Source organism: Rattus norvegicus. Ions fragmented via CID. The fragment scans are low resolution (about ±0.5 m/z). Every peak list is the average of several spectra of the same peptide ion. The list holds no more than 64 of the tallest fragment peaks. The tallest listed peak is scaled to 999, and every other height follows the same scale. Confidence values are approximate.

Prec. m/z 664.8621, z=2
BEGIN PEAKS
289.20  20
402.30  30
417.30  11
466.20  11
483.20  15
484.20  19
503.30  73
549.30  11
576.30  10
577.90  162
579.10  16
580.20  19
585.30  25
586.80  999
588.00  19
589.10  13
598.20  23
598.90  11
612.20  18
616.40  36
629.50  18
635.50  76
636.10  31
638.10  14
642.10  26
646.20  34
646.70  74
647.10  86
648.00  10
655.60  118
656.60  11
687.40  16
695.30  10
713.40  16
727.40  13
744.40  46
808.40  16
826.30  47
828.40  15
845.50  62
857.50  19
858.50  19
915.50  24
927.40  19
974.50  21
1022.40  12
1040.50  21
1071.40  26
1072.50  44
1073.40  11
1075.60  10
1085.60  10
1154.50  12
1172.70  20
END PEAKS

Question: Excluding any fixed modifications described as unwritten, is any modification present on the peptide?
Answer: No reportable modification.

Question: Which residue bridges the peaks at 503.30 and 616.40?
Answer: It works out to 113.10, which fits leucine or isoleucine (L/I) (residue mass 113.08).

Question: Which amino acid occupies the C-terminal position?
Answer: That is arginine (R).

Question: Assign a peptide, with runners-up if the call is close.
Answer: GVPTETGALTLNR (confidence 99%)

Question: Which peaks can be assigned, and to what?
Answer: {"y11++": 586.80, "y11-H2O++": 577.90, "precursor-H2O++": 655.60, "y4+": 503.30, "y8+": 845.50, "b9+": 826.30, "y7+": 744.40, "y5+": 616.40, "y3+": 402.30, "b6+": 585.30, "b11+": 1040.50, "y9+": 974.50, "y2+": 289.20, "y11+": 1172.70}

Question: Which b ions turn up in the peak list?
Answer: b6, b9 and b11.

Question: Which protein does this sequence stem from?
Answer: 3-ketoacyl-CoA thiolase, mitochondrial (Acaa2, P13437), residues 78 to 90.